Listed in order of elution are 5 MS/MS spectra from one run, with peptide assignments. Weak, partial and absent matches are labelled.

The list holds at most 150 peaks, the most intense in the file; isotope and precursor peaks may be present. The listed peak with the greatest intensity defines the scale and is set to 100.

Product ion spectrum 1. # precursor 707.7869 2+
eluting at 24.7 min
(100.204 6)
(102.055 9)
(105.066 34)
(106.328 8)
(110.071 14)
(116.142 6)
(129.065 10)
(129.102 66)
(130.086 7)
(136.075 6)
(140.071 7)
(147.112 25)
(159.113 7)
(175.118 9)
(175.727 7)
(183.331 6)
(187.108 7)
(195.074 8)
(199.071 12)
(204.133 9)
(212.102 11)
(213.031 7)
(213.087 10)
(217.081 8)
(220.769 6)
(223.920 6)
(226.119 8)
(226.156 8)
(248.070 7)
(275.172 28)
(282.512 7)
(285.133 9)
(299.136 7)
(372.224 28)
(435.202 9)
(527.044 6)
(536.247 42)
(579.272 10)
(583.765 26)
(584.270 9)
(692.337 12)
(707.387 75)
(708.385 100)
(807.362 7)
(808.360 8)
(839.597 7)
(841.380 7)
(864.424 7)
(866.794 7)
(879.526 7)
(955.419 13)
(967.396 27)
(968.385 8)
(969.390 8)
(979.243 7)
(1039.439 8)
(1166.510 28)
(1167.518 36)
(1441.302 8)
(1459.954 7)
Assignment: ETSEC[Carbamidomethyl]DGVTC[Carbamidomethyl]AGK with an M+1 precursor, probability 99%
Chemical formula: C53H88N16O25S2; Intensity explained: 30%; Cleavages seen: 8 of 12; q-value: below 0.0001; Measured neutral mass: 1413.559 Da (M+1 peak)
Fragment matches: y1+ at 147.112; y2+ at 204.133; y3+ at 275.172; y4+ at 435.202; y5+ at 536.247; y7+ at 692.337; y8+ at 807.362; y9+ at 967.396; y1-H2O+ at 129.102; y1-NH3+ at 130.086; y2-NH3+ at 187.108; b2-H2O+ at 213.087; a1+ at 102.055; y8+ isotope at 808.360

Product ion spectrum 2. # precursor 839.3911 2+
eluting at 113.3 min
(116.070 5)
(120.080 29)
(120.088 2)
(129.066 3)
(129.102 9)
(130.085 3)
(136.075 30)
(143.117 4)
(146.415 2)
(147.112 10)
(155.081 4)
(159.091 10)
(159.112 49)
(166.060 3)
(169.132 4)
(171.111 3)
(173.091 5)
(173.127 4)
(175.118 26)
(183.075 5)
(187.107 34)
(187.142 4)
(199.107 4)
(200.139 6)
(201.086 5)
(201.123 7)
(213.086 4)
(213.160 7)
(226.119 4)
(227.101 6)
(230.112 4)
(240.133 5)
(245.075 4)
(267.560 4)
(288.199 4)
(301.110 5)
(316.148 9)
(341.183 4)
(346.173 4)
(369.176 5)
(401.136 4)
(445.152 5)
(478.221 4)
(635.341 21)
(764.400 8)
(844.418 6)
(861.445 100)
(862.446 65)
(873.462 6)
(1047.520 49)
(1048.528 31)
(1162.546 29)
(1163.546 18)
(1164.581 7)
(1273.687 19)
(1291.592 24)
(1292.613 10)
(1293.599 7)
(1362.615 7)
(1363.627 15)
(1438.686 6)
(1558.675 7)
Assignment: SVEAQ[Deamidated]DWPEFELAR, probability 90%
Chemical formula: C75H108N18O26; Intensity explained: 70%; Cleavages seen: 9 of 13; Measured neutral mass: 1676.768 Da
Fragment matches: y1+ at 175.118; y5+ at 635.341; y6+ at 764.400; y7+ at 861.445; y8+ at 1047.520; y9+ at 1162.546; y10+ at 1291.592; y11+ at 1362.615; b2+ at 187.107; b3+ at 316.148; y7-NH3+ at 844.418; b4-H2O+ at 369.176; a2+ at 159.112; internal-EA-CO at 173.091; internal-EA-H2O at 183.075; internal-PE-CO at 199.107; internal-EA at 201.086; internal-PE at 227.101; internal-Q[Deamidated]D at 245.075; internal-EAQ[Deamidated]D at 445.152; Imm-F at 120.080; Imm-W at 159.091; y7+ isotope at 862.446; y8+ isotope at 1048.528; y9+ isotope at 1163.546

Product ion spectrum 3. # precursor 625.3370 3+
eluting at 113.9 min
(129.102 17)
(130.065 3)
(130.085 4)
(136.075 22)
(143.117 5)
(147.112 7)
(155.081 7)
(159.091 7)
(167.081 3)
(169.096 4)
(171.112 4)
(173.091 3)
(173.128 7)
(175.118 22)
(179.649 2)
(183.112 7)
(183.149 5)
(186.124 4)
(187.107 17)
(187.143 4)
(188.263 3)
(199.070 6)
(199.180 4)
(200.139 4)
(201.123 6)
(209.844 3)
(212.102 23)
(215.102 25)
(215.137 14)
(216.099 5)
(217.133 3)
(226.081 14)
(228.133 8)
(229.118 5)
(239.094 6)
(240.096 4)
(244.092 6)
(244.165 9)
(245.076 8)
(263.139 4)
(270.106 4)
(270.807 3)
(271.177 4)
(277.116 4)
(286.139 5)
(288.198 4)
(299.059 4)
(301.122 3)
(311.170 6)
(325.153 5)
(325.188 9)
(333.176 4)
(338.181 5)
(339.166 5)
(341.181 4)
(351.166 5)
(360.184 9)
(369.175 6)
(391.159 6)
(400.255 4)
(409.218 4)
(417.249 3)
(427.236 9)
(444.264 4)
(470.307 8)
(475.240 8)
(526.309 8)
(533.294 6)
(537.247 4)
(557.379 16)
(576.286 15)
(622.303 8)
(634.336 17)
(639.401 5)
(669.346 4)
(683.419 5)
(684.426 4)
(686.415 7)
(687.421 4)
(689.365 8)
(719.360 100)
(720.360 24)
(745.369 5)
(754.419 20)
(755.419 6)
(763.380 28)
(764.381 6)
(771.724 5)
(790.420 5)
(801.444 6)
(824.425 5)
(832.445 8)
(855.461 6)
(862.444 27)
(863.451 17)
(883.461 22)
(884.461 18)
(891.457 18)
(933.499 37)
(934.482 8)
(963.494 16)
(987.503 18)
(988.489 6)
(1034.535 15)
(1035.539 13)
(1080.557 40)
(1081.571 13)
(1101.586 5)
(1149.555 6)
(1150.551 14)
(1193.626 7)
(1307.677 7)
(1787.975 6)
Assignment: RGNVVIDEVTTITNWR with an M+1 precursor, probability 99%
Chemical formula: C81H133N25O26; Intensity explained: 16%; Cleavages seen: 10 of 15; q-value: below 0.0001; Measured neutral mass: 1872.989 Da (M+1 peak)
Fragment matches: y1+ at 175.118; y3+ at 475.240; y4+ at 576.286; y5+ at 689.365; y6+ at 790.420; y7+ at 891.457; b4+ at 427.236; b5+ at 526.309; b7+ at 754.419; b8+ at 883.461; b10-H2O++ at 533.294; a8+ at 855.461; Imm-W at 159.091; b7+ isotope at 755.419; b8+ isotope at 884.461

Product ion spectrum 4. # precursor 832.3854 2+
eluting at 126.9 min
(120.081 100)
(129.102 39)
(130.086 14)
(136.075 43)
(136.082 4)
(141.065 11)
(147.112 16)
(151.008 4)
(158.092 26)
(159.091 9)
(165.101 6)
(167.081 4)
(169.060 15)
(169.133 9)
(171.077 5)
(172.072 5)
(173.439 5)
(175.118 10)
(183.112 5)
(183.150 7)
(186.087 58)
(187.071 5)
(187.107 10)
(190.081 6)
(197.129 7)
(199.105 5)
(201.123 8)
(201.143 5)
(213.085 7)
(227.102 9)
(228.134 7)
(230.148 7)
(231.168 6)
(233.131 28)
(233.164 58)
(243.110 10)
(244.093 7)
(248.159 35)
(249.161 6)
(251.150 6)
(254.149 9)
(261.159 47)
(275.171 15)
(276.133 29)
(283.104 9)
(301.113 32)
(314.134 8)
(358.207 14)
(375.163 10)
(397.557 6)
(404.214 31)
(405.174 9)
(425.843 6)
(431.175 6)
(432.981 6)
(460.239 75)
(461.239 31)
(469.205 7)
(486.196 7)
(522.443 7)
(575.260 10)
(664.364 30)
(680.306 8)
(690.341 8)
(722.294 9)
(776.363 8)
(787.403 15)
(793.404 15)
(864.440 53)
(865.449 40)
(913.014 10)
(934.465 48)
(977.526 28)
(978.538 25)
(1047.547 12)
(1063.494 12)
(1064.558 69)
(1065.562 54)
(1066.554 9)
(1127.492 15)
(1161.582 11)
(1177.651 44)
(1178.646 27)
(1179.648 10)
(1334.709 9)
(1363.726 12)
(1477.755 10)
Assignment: FLFQEYLM[Oxidation]DPDTK with an M+1 precursor, probability 75%; FLFQ[Deamidated]EYLM[Oxidation]DPDTK, probability 20%
Either deamidation, or the instrument picked a heavier isotope.
Measured neutral mass: 1662.756 Da (M+1 peak)
Fragment matches for the leading candidate: y1+ at 147.112; y2+ at 248.159; y4+ at 460.239; y5+ at 575.260; y6+ at 722.294; y9+ at 1127.492; b2+ at 261.159; y1-H2O+ at 129.102; y1-NH3+ at 130.086; y2-H2O+ at 230.148; y9-CH4SO+ at 1063.494; a2+ at 233.164; internal-PDT at 314.134; internal-FQE at 405.174; Imm-F at 120.081; Imm-Y at 136.075; y2+ isotope at 249.161; y4+ isotope at 461.239

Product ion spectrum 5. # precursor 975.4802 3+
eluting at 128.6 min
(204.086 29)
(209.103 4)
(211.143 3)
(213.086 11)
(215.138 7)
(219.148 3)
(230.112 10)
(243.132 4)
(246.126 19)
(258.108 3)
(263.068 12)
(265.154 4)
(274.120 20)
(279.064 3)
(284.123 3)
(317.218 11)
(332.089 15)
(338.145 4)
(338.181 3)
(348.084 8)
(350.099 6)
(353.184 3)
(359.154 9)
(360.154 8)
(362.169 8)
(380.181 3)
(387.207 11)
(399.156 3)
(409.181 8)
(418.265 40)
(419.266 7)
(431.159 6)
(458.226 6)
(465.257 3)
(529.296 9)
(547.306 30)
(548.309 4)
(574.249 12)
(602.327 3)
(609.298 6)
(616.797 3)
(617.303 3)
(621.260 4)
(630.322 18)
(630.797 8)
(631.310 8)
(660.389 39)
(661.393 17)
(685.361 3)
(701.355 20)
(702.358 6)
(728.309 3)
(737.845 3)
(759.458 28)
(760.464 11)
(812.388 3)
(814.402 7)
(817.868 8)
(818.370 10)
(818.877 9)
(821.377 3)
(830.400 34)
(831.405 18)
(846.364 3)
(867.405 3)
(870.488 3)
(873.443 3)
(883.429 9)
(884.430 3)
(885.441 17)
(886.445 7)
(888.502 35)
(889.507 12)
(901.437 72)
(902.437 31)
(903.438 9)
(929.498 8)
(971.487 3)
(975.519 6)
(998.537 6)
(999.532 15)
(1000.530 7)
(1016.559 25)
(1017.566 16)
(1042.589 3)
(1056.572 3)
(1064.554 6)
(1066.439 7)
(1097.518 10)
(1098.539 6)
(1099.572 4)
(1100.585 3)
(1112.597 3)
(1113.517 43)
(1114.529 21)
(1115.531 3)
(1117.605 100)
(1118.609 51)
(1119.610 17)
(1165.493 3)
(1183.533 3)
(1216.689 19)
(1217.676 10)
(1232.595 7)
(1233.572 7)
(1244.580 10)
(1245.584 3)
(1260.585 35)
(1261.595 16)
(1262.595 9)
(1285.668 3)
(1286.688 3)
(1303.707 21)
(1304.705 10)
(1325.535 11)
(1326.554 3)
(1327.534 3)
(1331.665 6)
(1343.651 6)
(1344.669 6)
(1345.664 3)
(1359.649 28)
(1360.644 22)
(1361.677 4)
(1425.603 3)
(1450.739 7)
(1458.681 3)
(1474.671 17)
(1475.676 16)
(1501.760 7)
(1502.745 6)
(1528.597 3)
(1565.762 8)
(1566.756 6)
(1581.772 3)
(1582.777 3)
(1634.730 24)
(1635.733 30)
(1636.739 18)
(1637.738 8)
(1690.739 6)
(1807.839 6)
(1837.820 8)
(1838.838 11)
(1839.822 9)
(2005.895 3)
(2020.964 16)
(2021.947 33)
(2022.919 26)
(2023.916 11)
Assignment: none found
Measured neutral mass: 2923.419 Da

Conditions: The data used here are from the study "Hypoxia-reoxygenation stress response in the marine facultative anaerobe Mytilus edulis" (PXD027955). In terms of species, the sample is from Mytilus edulis. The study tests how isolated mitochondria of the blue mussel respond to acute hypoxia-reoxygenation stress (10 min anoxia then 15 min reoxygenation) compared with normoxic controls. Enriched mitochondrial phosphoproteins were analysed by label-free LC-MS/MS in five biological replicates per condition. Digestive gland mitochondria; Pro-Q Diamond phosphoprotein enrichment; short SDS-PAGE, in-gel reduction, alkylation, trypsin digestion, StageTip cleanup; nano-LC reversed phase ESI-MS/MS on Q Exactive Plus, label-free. The sample: material: digestive gland mitochondria; extract: phosphoprotein enrichment; treatment: normoxic control. Proteolytic enzyme: trypsin.